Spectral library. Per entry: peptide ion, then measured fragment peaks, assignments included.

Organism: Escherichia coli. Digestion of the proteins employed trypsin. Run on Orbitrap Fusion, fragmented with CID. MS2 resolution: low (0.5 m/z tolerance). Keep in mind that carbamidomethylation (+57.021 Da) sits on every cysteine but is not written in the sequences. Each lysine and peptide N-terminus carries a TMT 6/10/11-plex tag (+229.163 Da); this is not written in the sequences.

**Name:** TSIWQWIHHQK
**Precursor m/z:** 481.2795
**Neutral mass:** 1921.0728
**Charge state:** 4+
|Ion m/z|I|ion|
|:---|:---|:---|
|159.02|1698|imm(W)|
|187.09|1033||
|315.18|513||
|321.28|509|y3²⁺|
|359.13|978|y1-NH3 or b4²⁺|
|359.84|1131|y6³⁺|
|376.23|1144|y1|
|389.62|970|y4²⁺|
|390.19|630|a2|
|396.85|1114||
|402.64|429||
|414.08|642|b5-H2O²⁺|
|417.00|465||
|418.13|1083|b2|
|437.25|417||
|446.44|2656|y5²⁺|
|453.11|1871||
|459.05|1522||
|463.25|500||
|464.70|4760|y8³⁺|
|466.20|361||
|472.34|1903||
|473.38|432||
|475.40|425||
|504.25|403|y2|
|513.20|470|b3-H2O|
|516.40|978|b6²⁺ or b10³⁺|
|522.30|378||
|531.25|6996|b3|
|532.43|1921|b3 13C|
|539.44|9999|y6²⁺|
|592.78|519||
|594.83|5136||
|603.51|5766|y7²⁺|
|641.47|489||
|696.60|2968|y8²⁺|
|716.38|377||
|717.30|1269|b4|
|718.38|457|b4 13C|
|845.46|882|b5|
END
P(correct): 99%

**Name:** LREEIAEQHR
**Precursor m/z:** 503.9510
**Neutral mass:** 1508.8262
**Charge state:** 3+
|Ion m/z|I|ion|
|:---|:---|:---|
|175.06|2680|y1|
|250.16|886|b2²⁺|
|300.80|1003||
|314.73|1232|b3²⁺|
|365.10|1412||
|379.31|4270|b4²⁺|
|440.17|2052|y3|
|451.60|1368||
|471.59|1677|b6²⁺|
|475.23|1520||
|476.34|1737||
|478.25|1080||
|484.01|9047||
|486.49|2164||
|487.47|1050||
|488.37|997||
|492.45|1919||
|494.68|1565||
|495.40|1003||
|498.07|4331|precursor-H2O³⁺|
|531.19|1227||
|532.17|1457||
|535.71|4106|b7²⁺|
|536.28|1091||
|569.26|1265|y4|
|591.57|1014||
|599.96|7509|b8²⁺|
|640.31|3110|y5|
|641.26|1037|y5 13C|
|646.29|1764||
|654.45|4814||
|660.39|881||
|667.80|1412||
|668.59|9999|b9²⁺|
|676.32|6450||
|677.11|5165||
|740.36|1808|b4-NH3|
|753.36|2496|y6|
|848.44|3474||
|1198.59|2197|b8|
END
P(correct): 99%

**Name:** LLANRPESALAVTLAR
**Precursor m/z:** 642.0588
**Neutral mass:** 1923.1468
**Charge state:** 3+
|Ion m/z|I|ion|
|:---|:---|:---|
|343.11|676|b1|
|390.50|547||
|399.14|769||
|438.58|1121||
|512.45|907|b7²⁺|
|522.61|652||
|527.19|690|b3|
|547.36|625||
|549.60|619||
|556.48|612||
|559.06|557||
|559.77|779||
|574.11|526||
|611.59|767||
|620.25|898||
|627.98|818||
|630.19|691|y6|
|630.71|668||
|631.49|840||
|636.07|1178|precursor-H2O³⁺|
|669.76|560||
|683.24|956||
|683.74|1193|b11²⁺|
|732.93|868|b12²⁺|
|741.87|627||
|743.46|1247|y7|
|761.47|1307||
|774.44|1205|b13-H2O²⁺|
|780.39|1197|b5-NH3|
|783.31|666||
|791.45|1359|y15²⁺|
|797.36|558||
|830.93|657||
|831.61|620||
|847.65|690||
|875.63|1766|b15²⁺|
|883.62|9999|y9-H2O|
|884.44|720|y9-H2O 13C|
|901.63|969|y9|
|1127.64|2267|y11|
END
P(correct): 99%

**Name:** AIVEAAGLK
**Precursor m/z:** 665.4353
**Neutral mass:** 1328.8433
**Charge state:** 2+
|Ion m/z|I|ion|
|:---|:---|:---|
|230.19|2015||
|273.16|864|a1|
|301.17|2927|b1|
|340.17|875||
|376.18|3479|y1|
|386.31|1118|a2|
|414.32|4423|b2|
|460.87|911||
|473.25|3017||
|474.31|1608||
|489.29|1103|y2|
|513.31|3444|b3|
|525.50|1149||
|546.29|4323|y3|
|559.79|918||
|586.28|901||
|615.09|1017||
|615.75|1597||
|617.21|4772|y4|
|642.37|5776|b4|
|643.35|811|b4 13C|
|644.02|799||
|653.60|1415||
|656.54|2878|precursor-H2O²⁺|
|688.42|4218|y5|
|689.15|1050||
|713.34|3786|b5|
|744.20|928||
|761.18|7587||
|784.43|3374|b6|
|817.48|5288|y6|
|818.36|977|y6 13C|
|841.45|2107|b7|
|916.51|6616|y7|
|917.62|830|y7 13C|
|954.47|2408|b8|
|1029.58|3420|y8|
|1100.66|1705||
|1171.69|9999||
|1172.62|2104||
END
P(correct): 99%

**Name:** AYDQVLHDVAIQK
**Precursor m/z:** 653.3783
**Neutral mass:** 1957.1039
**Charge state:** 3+
|Ion m/z|I|ion|
|:---|:---|:---|
|376.31|3593|y1|
|433.31|1022||
|504.35|2291|y2|
|508.49|956||
|528.72|928|b7²⁺|
|579.21|947|b3|
|586.44|7382|b8²⁺|
|603.13|2495||
|617.32|2793|y3|
|619.33|1503||
|621.82|4851||
|631.22|1030||
|635.91|5971|b9²⁺|
|640.75|5556||
|644.23|1243||
|644.96|1440||
|671.43|5781|b10²⁺|
|681.61|2163||
|683.55|2018||
|688.44|3430|y4|
|690.38|2280|y10²⁺ or b4-NH3|
|702.48|1141||
|709.76|1915||
|728.00|2154|b11²⁺|
|742.58|1003||
|745.47|1061||
|760.37|9999||
|763.77|1161||
|787.51|1180|y5|
|788.70|1189||
|792.18|2685|b12²⁺|
|806.56|1998||
|832.44|1598||
|900.61|2141||
|902.54|1810|y6|
|903.99|2820||
|919.45|2705|b6|
|930.33|1012||
|946.46|1169||
|1147.62|967||
END
P(correct): 99%